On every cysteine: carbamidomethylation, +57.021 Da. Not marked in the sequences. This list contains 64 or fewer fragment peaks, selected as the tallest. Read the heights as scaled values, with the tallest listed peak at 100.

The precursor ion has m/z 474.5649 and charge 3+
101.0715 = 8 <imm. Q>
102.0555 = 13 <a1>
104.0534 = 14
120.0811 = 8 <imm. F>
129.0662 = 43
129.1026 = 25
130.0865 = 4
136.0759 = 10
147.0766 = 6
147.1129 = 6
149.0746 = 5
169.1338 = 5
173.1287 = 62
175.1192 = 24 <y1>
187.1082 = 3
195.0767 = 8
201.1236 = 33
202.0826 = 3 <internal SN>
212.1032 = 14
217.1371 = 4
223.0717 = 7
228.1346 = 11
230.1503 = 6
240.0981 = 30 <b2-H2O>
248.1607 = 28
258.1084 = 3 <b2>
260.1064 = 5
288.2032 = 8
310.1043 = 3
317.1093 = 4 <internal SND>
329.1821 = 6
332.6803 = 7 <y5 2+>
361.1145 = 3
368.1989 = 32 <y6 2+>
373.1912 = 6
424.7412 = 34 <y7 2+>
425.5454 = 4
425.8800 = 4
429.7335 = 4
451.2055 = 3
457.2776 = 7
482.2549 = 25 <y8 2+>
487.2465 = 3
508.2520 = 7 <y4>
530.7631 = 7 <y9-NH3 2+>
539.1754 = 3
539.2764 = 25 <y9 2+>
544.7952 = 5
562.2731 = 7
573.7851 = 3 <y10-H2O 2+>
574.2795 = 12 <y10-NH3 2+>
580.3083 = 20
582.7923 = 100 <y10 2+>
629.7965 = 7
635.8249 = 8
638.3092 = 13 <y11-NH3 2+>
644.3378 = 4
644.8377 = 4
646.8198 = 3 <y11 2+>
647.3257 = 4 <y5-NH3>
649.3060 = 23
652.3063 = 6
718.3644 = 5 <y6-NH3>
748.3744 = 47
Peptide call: EQSNDIARGFER (firm)
Modifications: none; Formula: C58H92N20O22; Error: +2.4 ppm; Intensity explained: 43%; Bond coverage: 9 of 11; Organism: Homo sapiens; Residues whose order the peaks leave open: G9-E11

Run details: Sample organism: Homo sapiens. The enzyme used for digestion was trypsin. Precursors were fragmented using HCD.